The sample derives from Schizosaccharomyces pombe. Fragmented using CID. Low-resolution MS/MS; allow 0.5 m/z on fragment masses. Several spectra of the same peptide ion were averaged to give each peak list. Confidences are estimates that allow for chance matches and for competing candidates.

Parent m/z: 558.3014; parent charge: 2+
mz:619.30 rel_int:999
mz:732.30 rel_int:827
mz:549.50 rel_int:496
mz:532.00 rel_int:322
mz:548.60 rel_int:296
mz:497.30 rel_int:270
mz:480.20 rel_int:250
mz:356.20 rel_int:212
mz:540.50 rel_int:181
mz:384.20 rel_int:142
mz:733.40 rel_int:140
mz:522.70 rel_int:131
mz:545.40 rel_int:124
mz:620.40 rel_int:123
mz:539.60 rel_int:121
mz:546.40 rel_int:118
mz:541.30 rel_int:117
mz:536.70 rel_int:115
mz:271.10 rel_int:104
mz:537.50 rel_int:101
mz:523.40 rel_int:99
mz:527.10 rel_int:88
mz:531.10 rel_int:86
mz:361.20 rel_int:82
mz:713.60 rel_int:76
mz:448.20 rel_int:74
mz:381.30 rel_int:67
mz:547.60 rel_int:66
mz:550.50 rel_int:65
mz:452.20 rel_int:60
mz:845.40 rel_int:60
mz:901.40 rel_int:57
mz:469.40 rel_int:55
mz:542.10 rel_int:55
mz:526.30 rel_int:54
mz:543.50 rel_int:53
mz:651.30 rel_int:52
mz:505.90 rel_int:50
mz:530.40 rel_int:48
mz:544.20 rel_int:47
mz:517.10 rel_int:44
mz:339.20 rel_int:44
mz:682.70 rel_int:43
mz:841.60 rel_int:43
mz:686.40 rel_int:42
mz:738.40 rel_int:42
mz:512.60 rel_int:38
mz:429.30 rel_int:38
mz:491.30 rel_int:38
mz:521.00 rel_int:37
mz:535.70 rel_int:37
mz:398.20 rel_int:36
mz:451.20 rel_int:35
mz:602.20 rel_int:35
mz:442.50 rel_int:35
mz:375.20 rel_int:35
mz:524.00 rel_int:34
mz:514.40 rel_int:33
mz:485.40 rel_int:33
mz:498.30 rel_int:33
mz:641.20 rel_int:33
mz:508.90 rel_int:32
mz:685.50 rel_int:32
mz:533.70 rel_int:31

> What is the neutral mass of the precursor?
The neutral mass is 1114.588 Da, from (m/z − 1.00728) × 2.

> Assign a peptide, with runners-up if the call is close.
VGNILGNSWR (prob. 0.99)

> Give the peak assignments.
271.10 → b3
356.20 → a4
361.20 → y2
384.20 → b4
448.20 → y3
480.20 → y8^2 or b5-NH3
497.30 → b5
498.30 → b5 13C
526.30 → a6
544.20 → y4-H2O
549.50 → parent-H2O^2
619.30 → y5
620.40 → y5 13C
651.30 → b7-NH3
732.30 → y6
733.40 → y6 13C
738.40 → b8-NH3
845.40 → y7

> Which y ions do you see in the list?
y2, y3, y5, y6 and y7.

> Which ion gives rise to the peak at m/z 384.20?
The signal at m/z 384.20 corresponds to b4, namely the first 4 residues (VGNI), charge 1+.

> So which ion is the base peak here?
The peak at m/z 619.30 is the ion y5, which here means the last 5 residues (GNSWR), charge 1+.

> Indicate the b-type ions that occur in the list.
b3, b4 and b5.